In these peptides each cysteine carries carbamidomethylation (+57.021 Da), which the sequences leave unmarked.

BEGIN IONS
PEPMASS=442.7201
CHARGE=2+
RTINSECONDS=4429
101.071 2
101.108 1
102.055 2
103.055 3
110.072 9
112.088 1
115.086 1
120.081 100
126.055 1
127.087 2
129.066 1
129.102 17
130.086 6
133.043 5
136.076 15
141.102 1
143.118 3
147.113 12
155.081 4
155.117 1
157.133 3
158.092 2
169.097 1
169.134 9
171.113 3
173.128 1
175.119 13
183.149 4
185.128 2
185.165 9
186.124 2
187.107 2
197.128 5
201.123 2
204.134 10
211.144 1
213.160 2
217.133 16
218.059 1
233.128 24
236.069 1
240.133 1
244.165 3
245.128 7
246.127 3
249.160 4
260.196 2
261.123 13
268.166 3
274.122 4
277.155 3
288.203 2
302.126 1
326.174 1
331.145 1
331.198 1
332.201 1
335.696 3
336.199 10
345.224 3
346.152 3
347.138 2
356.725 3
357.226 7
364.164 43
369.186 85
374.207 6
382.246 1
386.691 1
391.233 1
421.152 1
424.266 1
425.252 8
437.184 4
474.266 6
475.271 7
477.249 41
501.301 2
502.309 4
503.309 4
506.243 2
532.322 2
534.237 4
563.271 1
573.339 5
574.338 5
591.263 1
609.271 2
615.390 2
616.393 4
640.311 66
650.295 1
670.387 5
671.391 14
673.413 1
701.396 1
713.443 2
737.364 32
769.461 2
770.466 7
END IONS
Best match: FPYLCGK (0.99)
Mods: only the fixed ones | Formula: C42H61N9O10S | Precursor mass error: -0.6 ppm | Bonds covered: 6 of 6
Fragment ions: y1 (147.113), y2 (204.134), y3 (364.164), y4 (477.249), y5 (640.311), y6 (737.364), y6 2+ (369.186), b2 (245.128), y1-H2O (129.102), y1-NH3 (130.086), y2-H2O (186.124), y2-NH3 (187.107), y3-H2O (346.152), y3-NH3 (347.138), a2 (217.133), internal CG (218.059), internal PY-CO (233.128), internal LC-CO (246.127), internal YL-CO (249.160), internal PY (261.123), internal LC (274.122), internal YL (277.155), internal LCG (331.145), internal PYL (374.207), internal YLC (437.184), internal PYLC (534.237), internal PYLCG (591.263), immonium K (101.108), immonium F (120.081), immonium C(cam) (133.043), immonium Y (136.076)
Another precursor seems to contribute: VLPVELGR, charge 2, m/z 441.77; its peaks: y1 (175.119), b2 (213.160), y3 (345.224), y4 (474.266), y5 (573.339), y6 (670.387)

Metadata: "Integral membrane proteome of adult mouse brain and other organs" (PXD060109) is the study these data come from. This one is from Mus musculus. Experimental condition: genotype: wild type; material: forebrain; extract: integral membrane fraction (carbonate-extracted); time: adult. Proteins were digested with trypsin.